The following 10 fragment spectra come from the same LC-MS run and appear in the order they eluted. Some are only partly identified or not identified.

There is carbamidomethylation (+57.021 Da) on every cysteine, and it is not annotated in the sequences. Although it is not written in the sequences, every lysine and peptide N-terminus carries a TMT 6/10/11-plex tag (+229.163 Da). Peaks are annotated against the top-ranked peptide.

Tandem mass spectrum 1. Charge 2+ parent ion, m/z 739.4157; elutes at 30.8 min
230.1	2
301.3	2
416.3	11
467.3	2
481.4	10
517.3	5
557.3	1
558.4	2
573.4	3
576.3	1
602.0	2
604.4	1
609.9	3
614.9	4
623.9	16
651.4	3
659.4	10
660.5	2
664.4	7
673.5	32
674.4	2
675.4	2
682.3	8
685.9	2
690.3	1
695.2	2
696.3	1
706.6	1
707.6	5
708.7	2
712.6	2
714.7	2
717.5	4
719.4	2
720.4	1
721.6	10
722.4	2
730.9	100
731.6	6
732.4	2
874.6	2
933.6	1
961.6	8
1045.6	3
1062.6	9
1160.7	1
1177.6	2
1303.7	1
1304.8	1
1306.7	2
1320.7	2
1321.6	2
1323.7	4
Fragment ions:
y8: 1062.6
y9 +D: 1177.6
b2 +AD: 416.3
b4 +TS: 604.4
b7^2+ +KPS: 573.4
b8^2+ +T: 623.9
b9^2+ +V: 673.5
y8-NH3: 1045.6
y7^2+ or b5^2+: 481.4
y7 or b5: 961.6
precursor-H2O^2+: 730.9
Ranking:
1. ADTSKPSTVN (confidence 0.90)

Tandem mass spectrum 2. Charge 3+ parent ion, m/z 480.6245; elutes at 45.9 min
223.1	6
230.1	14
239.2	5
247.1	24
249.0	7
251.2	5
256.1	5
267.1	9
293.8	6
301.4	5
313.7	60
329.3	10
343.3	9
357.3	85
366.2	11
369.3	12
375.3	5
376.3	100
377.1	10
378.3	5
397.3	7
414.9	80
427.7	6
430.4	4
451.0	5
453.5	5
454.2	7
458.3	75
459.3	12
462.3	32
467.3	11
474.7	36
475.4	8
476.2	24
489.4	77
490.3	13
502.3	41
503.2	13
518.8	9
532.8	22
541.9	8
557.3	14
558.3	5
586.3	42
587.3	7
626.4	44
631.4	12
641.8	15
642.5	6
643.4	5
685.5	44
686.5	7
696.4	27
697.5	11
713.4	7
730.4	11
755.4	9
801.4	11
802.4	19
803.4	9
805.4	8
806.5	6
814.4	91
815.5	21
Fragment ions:
y1 +K: 376.3
y2 +I: 489.4
y3 +H: 626.4
y3^2+: 313.7
y4 +E: 755.4
y5^2+ +V: 427.7
b2 +EV: 458.3
b3 +Q: 586.3
b4 +V: 685.5
b4^2+: 343.3
b5 +E: 814.4
b6^2+ +H: 476.2
y4-H2O^2+: 369.3
b6-H2O^2+: 467.3
a2: 430.4
precursor-H2O^3+: 474.7
y1 13C: 377.1
b2 13C: 459.3
y2 13C: 490.3
b3 13C: 587.3
b4 13C: 686.5
b5 13C: 815.5
Ranking:
1. EVQVEHIK (confidence 0.85)

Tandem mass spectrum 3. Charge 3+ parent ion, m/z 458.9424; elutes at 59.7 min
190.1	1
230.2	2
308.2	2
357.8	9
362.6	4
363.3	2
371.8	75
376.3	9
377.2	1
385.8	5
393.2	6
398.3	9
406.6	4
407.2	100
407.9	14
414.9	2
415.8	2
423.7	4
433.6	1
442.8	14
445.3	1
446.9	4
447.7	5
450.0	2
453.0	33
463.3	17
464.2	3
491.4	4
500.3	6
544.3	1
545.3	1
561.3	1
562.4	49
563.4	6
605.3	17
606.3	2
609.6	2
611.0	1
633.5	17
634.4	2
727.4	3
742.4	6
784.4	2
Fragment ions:
y1 +K: 376.3
y2 +S: 463.3
y3 +V: 562.4
y4 +A: 633.5
y5^2+ +H: 385.8
b3 +LFD: 605.3
b4 +H: 742.4
b4^2+: 371.8
b5^2+ +A: 407.2
b7^2+ +VS: 500.3
b5-H2O^2+: 398.3
b6-H2O^2+: 447.7
b7-H2O^2+: 491.4
precursor-H2O^3+: 453.0
y1 13C: 377.2
y2 13C: 464.2
y3 13C: 563.4
b3 13C: 606.3
y4 13C: 634.4
Ranking:
1. LFDHAVSK (confidence 0.95)

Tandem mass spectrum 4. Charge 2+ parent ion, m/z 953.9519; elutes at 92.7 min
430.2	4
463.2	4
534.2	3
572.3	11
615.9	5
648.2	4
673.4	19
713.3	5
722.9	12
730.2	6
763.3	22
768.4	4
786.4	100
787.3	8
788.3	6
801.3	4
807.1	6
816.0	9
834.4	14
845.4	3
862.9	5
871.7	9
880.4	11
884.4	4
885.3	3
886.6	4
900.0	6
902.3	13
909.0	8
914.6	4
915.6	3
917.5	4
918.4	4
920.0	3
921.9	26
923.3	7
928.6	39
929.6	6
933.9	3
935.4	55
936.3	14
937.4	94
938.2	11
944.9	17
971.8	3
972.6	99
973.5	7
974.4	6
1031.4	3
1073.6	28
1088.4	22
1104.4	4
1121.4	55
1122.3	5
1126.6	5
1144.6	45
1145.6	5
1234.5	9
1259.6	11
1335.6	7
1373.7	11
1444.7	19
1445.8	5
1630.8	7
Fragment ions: none made
Ranking: unidentified

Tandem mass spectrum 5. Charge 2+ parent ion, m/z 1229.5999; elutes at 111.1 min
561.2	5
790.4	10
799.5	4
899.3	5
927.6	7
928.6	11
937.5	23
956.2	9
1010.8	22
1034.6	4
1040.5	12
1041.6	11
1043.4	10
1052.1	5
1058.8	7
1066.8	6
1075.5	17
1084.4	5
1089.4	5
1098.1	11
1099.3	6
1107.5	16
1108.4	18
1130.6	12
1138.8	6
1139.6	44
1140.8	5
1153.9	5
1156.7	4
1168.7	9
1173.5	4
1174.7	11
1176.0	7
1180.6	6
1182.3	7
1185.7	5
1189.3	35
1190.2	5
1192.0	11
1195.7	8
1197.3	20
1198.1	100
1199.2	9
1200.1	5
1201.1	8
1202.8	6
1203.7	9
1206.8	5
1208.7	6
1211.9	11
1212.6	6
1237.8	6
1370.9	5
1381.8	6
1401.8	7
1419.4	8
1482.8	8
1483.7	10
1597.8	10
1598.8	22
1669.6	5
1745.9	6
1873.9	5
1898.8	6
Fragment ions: none made
Ranking: unknown

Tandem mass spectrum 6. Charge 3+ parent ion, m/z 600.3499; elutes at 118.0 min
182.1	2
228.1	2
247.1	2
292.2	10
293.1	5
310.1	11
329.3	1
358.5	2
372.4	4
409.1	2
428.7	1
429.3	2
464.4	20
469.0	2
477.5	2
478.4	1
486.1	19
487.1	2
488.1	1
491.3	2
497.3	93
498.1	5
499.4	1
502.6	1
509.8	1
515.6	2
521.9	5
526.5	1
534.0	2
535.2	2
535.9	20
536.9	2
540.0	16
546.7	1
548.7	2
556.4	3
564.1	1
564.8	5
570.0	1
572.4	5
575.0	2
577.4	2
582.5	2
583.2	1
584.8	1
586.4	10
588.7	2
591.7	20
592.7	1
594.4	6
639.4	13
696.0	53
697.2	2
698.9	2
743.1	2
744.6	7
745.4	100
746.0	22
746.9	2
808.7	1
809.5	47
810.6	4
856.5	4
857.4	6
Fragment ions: none made
Ranking: none found

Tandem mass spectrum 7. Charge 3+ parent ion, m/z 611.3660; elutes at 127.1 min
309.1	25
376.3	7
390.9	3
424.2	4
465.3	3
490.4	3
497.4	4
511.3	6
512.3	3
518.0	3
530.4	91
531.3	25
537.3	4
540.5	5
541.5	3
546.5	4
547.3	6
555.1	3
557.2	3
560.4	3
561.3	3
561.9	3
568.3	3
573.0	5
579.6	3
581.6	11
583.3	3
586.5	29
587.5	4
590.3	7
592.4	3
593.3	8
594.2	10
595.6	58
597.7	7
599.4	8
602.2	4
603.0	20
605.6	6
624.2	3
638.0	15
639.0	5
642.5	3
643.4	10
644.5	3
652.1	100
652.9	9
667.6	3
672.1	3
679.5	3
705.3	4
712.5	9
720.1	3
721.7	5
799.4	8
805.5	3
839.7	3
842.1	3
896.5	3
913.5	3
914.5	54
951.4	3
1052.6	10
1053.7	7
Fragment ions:
y1 +K: 376.3
y3 +PG: 530.4
y4 +L: 643.4
b4: 705.3
b6 +VF: 951.4
b7 +T: 1052.6
b8^2+ +H: 595.6
b9^2+ +L: 652.1
b8-H2O^2+: 586.5
y3 13C: 531.3
y4 13C: 644.5
b7 13C: 1053.7
Ranking:
1. SIFQVFTHLPGK (confidence 0.98)

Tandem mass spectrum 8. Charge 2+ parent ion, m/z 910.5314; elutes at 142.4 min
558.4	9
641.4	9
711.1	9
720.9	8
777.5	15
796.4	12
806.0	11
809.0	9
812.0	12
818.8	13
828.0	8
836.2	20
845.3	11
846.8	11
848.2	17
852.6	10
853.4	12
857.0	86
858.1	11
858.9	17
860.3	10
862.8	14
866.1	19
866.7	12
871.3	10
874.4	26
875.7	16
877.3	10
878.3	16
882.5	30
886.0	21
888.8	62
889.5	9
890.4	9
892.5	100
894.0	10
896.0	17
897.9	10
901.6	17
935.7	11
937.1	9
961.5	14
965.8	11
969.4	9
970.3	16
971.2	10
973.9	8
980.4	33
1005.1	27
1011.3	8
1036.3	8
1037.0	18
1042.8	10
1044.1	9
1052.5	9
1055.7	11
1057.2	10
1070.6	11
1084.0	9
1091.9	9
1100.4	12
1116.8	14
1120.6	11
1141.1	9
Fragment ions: none made
Ranking: no reliable match

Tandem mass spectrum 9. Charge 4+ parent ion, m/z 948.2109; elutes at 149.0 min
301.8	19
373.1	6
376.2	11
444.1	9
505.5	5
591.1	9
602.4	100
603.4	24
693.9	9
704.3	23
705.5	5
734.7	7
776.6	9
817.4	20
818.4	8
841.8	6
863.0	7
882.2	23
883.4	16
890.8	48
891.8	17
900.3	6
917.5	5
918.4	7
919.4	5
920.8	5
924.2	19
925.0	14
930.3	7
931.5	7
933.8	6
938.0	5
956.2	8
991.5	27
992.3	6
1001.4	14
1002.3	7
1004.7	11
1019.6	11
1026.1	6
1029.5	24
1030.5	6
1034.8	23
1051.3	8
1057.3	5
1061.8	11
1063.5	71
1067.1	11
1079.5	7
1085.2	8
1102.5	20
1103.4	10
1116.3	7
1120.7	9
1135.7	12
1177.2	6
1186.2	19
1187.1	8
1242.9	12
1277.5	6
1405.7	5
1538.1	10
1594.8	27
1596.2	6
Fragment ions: none made
Ranking: no confident match

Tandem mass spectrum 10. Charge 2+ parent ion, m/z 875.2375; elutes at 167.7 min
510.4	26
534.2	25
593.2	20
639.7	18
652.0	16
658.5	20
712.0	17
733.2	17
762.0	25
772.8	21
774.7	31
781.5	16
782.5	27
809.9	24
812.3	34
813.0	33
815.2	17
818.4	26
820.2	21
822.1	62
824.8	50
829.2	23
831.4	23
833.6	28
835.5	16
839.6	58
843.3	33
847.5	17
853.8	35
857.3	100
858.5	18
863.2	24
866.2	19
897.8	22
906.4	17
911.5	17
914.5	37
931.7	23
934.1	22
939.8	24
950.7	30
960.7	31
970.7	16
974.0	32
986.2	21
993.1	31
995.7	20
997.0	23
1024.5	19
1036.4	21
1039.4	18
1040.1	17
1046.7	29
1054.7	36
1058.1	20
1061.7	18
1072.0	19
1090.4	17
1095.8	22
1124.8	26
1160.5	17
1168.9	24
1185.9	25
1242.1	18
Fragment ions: none made
Ranking: not identified

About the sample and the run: The sample was prepared from Homo sapiens. Experimental condition: fraction: 18. The sample was digested using trypsin. Tandem mass spectra were obtained on Orbitrap Fusion Lumos by means of CID fragmentation. Fragments were measured at unit resolution, so match them within 0.5 m/z.